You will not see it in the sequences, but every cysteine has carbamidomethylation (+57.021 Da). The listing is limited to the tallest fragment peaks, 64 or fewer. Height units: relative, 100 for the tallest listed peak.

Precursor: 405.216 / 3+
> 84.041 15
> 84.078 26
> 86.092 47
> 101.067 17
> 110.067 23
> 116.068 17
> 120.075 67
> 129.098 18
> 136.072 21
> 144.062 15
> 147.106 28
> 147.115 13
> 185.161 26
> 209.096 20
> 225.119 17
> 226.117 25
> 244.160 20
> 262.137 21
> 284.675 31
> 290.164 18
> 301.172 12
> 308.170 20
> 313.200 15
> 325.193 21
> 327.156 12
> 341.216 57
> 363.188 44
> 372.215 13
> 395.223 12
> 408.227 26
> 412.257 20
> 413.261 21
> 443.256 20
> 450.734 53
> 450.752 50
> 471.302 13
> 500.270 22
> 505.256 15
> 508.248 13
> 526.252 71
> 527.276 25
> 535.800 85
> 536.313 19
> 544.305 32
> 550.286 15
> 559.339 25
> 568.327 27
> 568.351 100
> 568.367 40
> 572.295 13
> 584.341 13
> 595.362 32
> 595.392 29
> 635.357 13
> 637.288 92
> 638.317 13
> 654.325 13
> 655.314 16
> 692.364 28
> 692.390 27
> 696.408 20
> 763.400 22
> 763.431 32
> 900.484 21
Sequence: (+42.01)-TAVHAGNINFK, 0.75; or LVQAFQYTDK as its M+1 isotope, 0.15
The evidence is split between these peptides.
Observed mass: 1212.626 Da
Assignments, taking the likeliest candidate:
> 84.041 15 "unassigned"
> 84.078 26 "unassigned"
> 86.092 47 "unassigned"
> 101.067 17 "unassigned"
> 110.067 23 "unassigned"
> 116.068 17 "unassigned"
> 120.075 67 "unassigned"
> 129.098 18 "unassigned"
> 136.072 21 "unassigned"
> 144.062 15 "unassigned"
> 147.106 28 "unassigned"
> 147.115 13 "y1"
> 185.161 26 "unassigned"
> 209.096 20 "unassigned"
> 225.119 17 "unassigned"
> 226.117 25 "b4(2+)"
> 244.160 20 "unassigned"
> 262.137 21 "unassigned"
> 284.675 31 "unassigned"
> 290.164 18 "unassigned"
> 301.172 12 "unassigned"
> 308.170 20 "unassigned"
> 313.200 15 "unassigned"
> 325.193 21 "unassigned"
> 327.156 12 "unassigned"
> 341.216 57 "unassigned"
> 363.188 44 "unassigned"
> 372.215 13 "unassigned"
> 395.223 12 "unassigned"
> 408.227 26 "y3"
> 412.257 20 "unassigned"
> 413.261 21 "unassigned"
> 443.256 20 "unassigned"
> 450.734 53 "y8(2+)"
> 450.752 50 "unassigned"
> 471.302 13 "unassigned"
> 500.270 22 "y9(2+)"
> 505.256 15 "unassigned"
> 508.248 13 "unassigned"
> 526.252 71 "unassigned"
> 527.276 25 "y10-NH3(2+)"
> 535.800 85 "y10(2+)"
> 536.313 19 "unassigned"
> 544.305 32 "unassigned"
> 550.286 15 "unassigned"
> 559.339 25 "unassigned"
> 568.327 27 "unassigned"
> 568.351 100 "unassigned"
> 568.367 40 "unassigned"
> 572.295 13 "unassigned"
> 584.341 13 "unassigned"
> 595.362 32 "unassigned"
> 595.392 29 "unassigned"
> 635.357 13 "y5"
> 637.288 92 "unassigned"
> 638.317 13 "unassigned"
> 654.325 13 "unassigned"
> 655.314 16 "unassigned"
> 692.364 28 "y6"
> 692.390 27 "unassigned"
> 696.408 20 "unassigned"
> 763.400 22 "y7"
> 763.431 32 "unassigned"
> 900.484 21 "y8"

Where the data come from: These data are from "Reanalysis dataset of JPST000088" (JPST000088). Organism(s): Homo sapiens. Raw data were re-searched with three search engines and a combined score under target-decoy FDR control. Runs are repeated analyses of the same fibroblast line, with no experimental groups. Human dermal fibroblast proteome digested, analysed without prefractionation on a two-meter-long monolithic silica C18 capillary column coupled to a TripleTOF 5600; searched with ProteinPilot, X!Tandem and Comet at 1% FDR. Digestion of the proteins employed trypsin. Spectra were acquired on TripleTOF 5600.